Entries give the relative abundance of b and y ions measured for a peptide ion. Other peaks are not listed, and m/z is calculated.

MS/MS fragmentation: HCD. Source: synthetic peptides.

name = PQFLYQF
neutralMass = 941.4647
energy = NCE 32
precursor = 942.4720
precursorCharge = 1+
#mass/charge,Intensity (%),annotation
166.086,3,y1
226.119,87,b2
294.145,6,y2
373.187,100,b3
457.208,4,y3
486.271,37,b4
649.334,10,b5
777.393,5,b6
$$$$

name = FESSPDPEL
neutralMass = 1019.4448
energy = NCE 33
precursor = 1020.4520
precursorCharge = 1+
#mass/charge,Intensity (%),annotation
261.145,5,y2
277.118,20,b2
358.197,100,y3
364.150,6,b3
451.182,3,b4
473.224,10,y4
570.277,23,y5
657.309,4,y6
663.262,3,b6
$$$$

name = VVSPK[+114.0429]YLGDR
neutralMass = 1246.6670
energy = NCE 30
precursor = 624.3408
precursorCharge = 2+
#mass/charge,Intensity (%),annotation
175.119,7,y1
199.144,22,b2
286.176,6,b3
347.167,8,y3
433.230,6,y6^2+
460.251,7,y4
481.756,100,y7^2+
525.272,62,y8^2+
574.807,2,y9^2+
623.315,18,y5
865.453,8,y6
962.505,33,y7
1049.537,50,y8
1148.606,2,y9
$$$$

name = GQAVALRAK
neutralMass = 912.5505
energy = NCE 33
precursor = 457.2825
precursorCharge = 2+
#mass/charge,Intensity (%),annotation
147.113,54,y1
186.087,71,b2
218.150,11,y2
257.124,41,b3
364.742,9,y7^2+
374.251,6,y3
487.335,21,y4
558.372,86,y5
657.441,59,y6
728.478,100,y7
$$$$